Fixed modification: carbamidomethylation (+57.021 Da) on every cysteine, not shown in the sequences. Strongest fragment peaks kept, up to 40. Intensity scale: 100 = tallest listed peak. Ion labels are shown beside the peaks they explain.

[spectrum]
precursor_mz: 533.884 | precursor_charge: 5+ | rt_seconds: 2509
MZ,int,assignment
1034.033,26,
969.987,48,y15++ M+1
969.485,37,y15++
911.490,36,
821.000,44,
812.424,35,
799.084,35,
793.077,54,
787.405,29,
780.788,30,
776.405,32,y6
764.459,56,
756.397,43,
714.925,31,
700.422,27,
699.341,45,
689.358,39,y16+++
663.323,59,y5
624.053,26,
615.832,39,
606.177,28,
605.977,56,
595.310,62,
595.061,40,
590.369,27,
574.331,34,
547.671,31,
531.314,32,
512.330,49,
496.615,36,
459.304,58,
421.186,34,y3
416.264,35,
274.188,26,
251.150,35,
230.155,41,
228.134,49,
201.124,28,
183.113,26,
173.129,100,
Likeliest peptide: ATVQTVKTNFSRFVFYLNKNCK, probability 60%
Measured neutral mass: 2664.384 Da

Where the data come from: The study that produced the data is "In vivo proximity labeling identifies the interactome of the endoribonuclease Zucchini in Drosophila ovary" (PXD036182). Taxon: Drosophila melanogaster. Conditions of this sample: material: ovary; genotype: transgenic Zucchini-TurboID; treatment: bait: Zucchini-TurboID; extract: streptavidin-enriched biotinylated peptides. The proteins had been digested by trypsin. The measurements used Orbitrap Eclipse as the mass spectrometer and HCD for fragmentation.